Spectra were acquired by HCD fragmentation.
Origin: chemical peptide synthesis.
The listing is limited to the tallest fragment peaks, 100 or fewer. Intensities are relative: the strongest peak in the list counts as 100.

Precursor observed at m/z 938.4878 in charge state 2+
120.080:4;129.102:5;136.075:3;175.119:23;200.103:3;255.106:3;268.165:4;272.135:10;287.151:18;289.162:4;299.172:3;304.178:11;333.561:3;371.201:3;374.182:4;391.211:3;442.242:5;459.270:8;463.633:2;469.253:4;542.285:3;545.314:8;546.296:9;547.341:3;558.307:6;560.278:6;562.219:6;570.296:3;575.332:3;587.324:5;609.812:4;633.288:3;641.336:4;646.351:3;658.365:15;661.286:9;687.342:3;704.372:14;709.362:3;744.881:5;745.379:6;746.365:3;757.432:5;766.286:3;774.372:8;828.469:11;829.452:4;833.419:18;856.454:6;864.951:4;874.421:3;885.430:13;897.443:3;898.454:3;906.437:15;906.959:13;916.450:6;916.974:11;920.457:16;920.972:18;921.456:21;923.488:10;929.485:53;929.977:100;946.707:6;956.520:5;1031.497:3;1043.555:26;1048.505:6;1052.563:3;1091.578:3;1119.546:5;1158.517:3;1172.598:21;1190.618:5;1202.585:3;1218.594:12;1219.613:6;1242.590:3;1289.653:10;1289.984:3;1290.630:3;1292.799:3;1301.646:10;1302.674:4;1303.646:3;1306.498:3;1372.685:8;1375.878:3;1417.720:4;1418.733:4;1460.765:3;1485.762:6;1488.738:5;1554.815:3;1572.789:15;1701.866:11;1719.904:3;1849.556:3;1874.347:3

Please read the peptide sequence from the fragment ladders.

For precursor m/z 938.4878 and charge 2+: neutral mass 1874.961 Da.

y ladder (C-terminus first), start = water + proton (19.018):
y1 175.119: +156.101 = R
y2 289.162: +114.043 = N
y4 459.270: +170.108 = a gap that fits A + V, or G + L/I (order open)
y5 587.324: +128.054 = Q
y6 658.365: +71.041 = A
y7 757.432: +99.067 = V
y8 828.469: +71.037 = A
y9 956.520: +128.051 = Q
y10 1043.555: +87.035 = S
y11 1172.598: +129.043 = E
y12 1301.646: +129.048 = E
y13 1372.685: +71.039 = A
y14 1485.762: +113.077 = L/I
y15 1572.789: +87.027 = S
The gap from the last y ion to the whole peptide (MH+) is 303.18, which corresponds to a gap that fits F + R (order open)

The b-ion series, read from the N-terminus, with a start of 1.007 (one proton):
b2 304.178: +303.171 = a gap that fits F + R (order open)
b3 391.211: +87.033 = S
b5 575.332: +184.121 = a gap that fits A + L/I (order open)
b6 704.372: +129.040 = E
b7 833.419: +129.047 = E
b8 920.457: +87.038 = S
b9 1048.505: +128.048 = Q
b10 1119.546: +71.041 = A
b12 1289.653: +170.107 = a gap that fits A + V, or G + L/I (order open)
b13 1417.720: +128.067 = Q
b14 1488.738: +71.018 = A
b16 1701.866: +213.128 = a gap that fits G + R, or N + V (order open)
Subtracting water and the last b ion from MH+: 156.09 = R

Between the cleavages of b 1488.738 and y 289.162, by the precursor mass: 99.08 = V

From these steps alone: [303.171 Da]SLAEESQAVAQAVNR. L stands for leucine or isoleucine, which have the same mass.

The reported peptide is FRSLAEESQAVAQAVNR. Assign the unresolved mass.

The gap of 303.171 is FR, calculated 303.170.
Its calculated mass is 1874.960 Da, and the precursor gives 1874.961.

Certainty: almost certain
Ions assigned: [(929.977, "p-NH3++"), (929.485, "p-H2O++"), (1043.555, "y10+"), (175.119, "y1+"), (1172.598, "y11+"), (287.151, "b2-NH3+"), (833.419, "b7+"), (920.457, "b8+"), (1572.789, "y15+"), (658.365, "y6+"), (704.372, "b6+"), (1218.594, "b11+"), (1701.866, "b16+"), (828.469, "y8+"), (304.178, "b2+"), (1301.646, "y12+"), (272.135, "y2-NH3+"), (1289.653, "b12+"), (1372.685, "y13+"), (459.270, "y4+"), (1485.762, "y14+"), (856.454, "y16-NH3++"), (1048.505, "b9+"), (745.379, "b14++ isotope"), (560.278, "b10++"), (558.307, "b5-NH3+"), (1119.546, "b10+"), (744.881, "b14++"), (587.324, "y5+"), (956.520, "y9+"), (1488.738, "b14+"), (757.432, "y7+"), (1190.618, "a11+"), (442.242, "y4-NH3+"), (609.812, "b11++"), (1418.733, "b13+ isotope"), (289.162, "y2+"), (1417.720, "b13+"), (120.080, "imm(F)"), (864.951, "y16++"), (641.336, "y6-NH3+"), (374.182, "b3-NH3+"), (391.211, "b3+"), (570.296, "y5-NH3+"), (200.103, "internal QA"), (371.201, "y3-NH3+"), (1031.497, "b9-NH3+"), (299.172, "internal QAV"), (1554.815, "y15-H2O+"), (687.342, "b6-NH3+"), (575.332, "b5+"), (709.362, "b13++")]